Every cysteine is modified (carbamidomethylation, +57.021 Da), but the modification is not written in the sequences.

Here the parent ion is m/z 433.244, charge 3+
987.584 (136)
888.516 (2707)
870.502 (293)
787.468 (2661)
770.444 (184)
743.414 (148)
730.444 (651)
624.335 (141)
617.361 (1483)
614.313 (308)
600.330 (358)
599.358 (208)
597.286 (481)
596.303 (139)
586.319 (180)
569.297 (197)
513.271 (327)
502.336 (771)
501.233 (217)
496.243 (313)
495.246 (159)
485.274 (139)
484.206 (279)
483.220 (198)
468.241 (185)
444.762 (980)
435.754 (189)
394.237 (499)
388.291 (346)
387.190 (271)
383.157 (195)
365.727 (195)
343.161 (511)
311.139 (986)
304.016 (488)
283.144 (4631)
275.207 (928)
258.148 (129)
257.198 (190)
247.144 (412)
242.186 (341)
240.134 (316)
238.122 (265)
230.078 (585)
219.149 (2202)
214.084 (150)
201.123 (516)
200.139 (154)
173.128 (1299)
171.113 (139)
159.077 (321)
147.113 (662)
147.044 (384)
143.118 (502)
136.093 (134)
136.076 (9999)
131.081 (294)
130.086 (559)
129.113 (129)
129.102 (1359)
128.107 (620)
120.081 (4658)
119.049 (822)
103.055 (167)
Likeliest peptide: YFVTGLDNLKK
Confidence: 0.99
Not ruled out: none found
PTMs: none
Chemical formula: C61H96N14O17
Calculated mass: 1296.7078 Da
Intensity explained: 85%
Protein match: Large ribosomal subunit protein uL10 (rplJ, A0AAI8MNP3)
Residues: 145-155
Precursor neutral mass: 1296.710 Da
Residues the ladder does not order: Y1-F2
Peak assignments: 136.076 -> Y immonium | 120.081 -> F immonium | 283.144 -> a2 | 888.516 -> y8 | 787.468 -> y7 | 219.149 -> internal FV-28 | 617.361 -> y5 | 129.102 -> y1-18 | 173.128 -> internal VT-28 | 311.139 -> b2 | 444.762 -> y8(2+) | 275.207 -> y2 | 502.336 -> y4 | 147.113 -> y1 | 730.444 -> y6 | 230.078 -> internal DN | 130.086 -> y1-17 | 201.123 -> internal VT | 343.161 -> internal LDN | 143.118 -> internal GL-28 | 394.237 -> y7(2+) | 247.144 -> internal FV | 600.330 -> y5-17 | 388.291 -> y3 | 242.186 -> internal LK | 159.077 -> internal TG | 131.081 -> internal TG-28 | 870.502 -> y8-18 | 387.190 -> internal TGLD | 599.358 -> y5-18 | 365.727 -> y6(2+) | 257.198 -> y2-18 | 435.754 -> y8-18(2+) | 770.444 -> y7-17 | 171.113 -> internal GL | 987.584 -> y9

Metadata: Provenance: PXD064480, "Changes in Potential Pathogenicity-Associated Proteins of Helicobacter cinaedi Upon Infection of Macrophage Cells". The sample under study is from Helicobacter cinaedi CCUG 18818 = ATCC BAA-847. Bacterial cells lysed in SDS/urea, reduced with DTT, alkylated with iodoacetamide, trypsin digested, StageTip desalted; nanoLC on 50 cm C18 column, Q Exactive HF-X DDA top-15 HCD; Mascot and X! Tandem search. Sample conditions: strain: ATCC BAA-847. The proteins underwent trypsin digestion.